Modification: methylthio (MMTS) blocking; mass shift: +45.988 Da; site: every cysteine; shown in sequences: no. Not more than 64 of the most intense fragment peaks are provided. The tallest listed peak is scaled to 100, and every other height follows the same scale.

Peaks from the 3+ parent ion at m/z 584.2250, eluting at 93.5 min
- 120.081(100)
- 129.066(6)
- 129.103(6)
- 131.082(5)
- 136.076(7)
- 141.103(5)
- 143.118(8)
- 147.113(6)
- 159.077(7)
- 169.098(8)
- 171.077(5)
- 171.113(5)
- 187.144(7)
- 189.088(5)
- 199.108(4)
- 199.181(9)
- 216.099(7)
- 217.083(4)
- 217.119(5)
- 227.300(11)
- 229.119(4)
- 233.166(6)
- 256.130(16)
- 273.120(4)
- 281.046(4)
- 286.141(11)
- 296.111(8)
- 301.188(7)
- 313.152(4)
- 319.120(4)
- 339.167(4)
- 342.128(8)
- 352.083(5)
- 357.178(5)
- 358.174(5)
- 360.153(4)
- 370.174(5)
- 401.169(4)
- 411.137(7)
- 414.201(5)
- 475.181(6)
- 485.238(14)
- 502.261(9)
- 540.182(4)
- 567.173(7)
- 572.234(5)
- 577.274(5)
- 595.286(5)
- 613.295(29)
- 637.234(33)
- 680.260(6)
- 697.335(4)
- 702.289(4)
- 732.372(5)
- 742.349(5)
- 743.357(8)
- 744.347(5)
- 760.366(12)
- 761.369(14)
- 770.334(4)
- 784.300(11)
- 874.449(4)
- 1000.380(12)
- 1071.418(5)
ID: MCASQLASEFPEDCK [99%]
PTMs: only the fixed ones; Molecular formula: C70H111N17O25S5; Monoisotopic mass: 1749.6541 Da; Mass error: -0.5 ppm; Matched intensity: 41%; Bonds covered: 11 of 14; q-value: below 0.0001; Residues the ladder does not order: M1-C2, S4-Q5, S8-E9
Explained peaks:
- 120.081: F immonium
- 129.103: y1-H2O
- 147.113: y1
- 281.046: b2
- 296.111: y2
- 319.120: y5²⁺
- 342.128: int(PED)
- 352.083: b3
- 411.137: y3
- 540.182: y4
- 567.173: b5
- 637.234: y5
- 680.260: b6
- 784.300: y6
- 1000.380: y8
- 1071.418: y9

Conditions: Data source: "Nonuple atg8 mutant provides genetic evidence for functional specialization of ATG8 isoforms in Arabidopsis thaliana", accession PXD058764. The sample was sourced from Arabidopsis thaliana. Sample conditions: strain: Col-0; material: seedlings, 7-day-old; extract: streptavidin pull-down of biotinylated proteins, on-bead trypsin digest. The digest was prepared with trypsin. Instrument: Orbitrap Exploris 480 (fragmentation by HCD).